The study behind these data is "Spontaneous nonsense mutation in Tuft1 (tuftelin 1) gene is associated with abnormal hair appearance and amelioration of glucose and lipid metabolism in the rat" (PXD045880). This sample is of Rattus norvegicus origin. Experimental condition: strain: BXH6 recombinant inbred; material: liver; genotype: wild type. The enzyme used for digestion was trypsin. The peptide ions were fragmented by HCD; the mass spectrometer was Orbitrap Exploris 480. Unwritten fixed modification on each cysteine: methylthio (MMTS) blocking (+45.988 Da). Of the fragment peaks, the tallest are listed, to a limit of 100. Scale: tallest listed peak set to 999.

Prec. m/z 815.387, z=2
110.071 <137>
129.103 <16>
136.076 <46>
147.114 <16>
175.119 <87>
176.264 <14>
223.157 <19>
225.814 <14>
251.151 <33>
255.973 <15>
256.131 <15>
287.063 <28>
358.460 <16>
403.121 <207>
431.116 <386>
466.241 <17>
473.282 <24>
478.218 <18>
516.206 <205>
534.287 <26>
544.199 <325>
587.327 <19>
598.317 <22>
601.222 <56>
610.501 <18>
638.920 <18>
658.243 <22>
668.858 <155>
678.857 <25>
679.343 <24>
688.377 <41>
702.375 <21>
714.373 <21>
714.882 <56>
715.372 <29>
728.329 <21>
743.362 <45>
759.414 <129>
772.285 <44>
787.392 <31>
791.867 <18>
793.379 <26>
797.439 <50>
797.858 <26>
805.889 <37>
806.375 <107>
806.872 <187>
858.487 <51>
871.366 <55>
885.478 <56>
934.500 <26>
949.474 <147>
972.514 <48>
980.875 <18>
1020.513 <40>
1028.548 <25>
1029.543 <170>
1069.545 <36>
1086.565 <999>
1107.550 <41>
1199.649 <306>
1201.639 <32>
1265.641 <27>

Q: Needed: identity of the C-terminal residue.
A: It is arginine (R).

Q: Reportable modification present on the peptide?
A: Nope.

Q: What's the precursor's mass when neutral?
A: 1628.759 Da. Working: subtract the proton mass 1.00728 from the m/z, then multiply by 2.

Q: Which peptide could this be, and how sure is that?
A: GSCHIGGNVATNAGGLR (99%)

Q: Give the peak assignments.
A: {"y1 +R": 175.119, "y5": 473.282, "y6 +N": 587.327, "y7 +T": 688.377, "y8 +A": 759.414, "y9 +V": 858.487, "y10 +N": 972.514, "y11 +G": 1029.543, "y12 +G": 1086.565, "y13 +I": 1199.649, "y14^2 +H": 668.858, "y15^2 +C": 743.362, "b4": 431.116, "b5 +I": 544.199, "b6 +G": 601.222, "b7 +G": 658.243, "b8 +N": 772.285, "b16^2": 728.329, "y12-17": 1069.545, "a4": 403.121, "a5": 516.206, "parent-18^2": 806.375, "parent-17^2": 806.872, "internal HI-28": 223.157, "internal HI": 251.151, "internal CH": 287.063, "H immonium": 110.071}

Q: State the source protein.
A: D-2-hydroxyglutarate dehydrogenase, mitochondrial (D2hgdh, P84850), residues 210 to 226.

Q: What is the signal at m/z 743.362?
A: Peak at m/z 743.362, assigned y15^2: the last 15 residues (CHIGGNVATNAGGLR), charge 2+.